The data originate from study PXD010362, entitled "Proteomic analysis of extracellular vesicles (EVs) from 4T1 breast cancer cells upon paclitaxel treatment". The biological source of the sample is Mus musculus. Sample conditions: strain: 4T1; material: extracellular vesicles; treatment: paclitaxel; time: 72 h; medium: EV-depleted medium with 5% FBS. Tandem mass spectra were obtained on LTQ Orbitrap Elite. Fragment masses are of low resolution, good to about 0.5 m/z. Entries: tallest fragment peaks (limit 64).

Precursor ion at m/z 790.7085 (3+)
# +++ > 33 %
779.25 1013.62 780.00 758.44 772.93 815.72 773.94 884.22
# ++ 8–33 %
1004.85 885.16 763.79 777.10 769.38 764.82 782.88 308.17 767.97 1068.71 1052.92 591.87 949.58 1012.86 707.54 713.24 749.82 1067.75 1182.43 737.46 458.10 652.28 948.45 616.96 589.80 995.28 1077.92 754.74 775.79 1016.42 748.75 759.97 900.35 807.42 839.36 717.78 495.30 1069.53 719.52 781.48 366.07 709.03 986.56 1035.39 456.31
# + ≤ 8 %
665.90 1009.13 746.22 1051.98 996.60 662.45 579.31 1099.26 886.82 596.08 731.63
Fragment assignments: no assignments
Leading candidate: unknown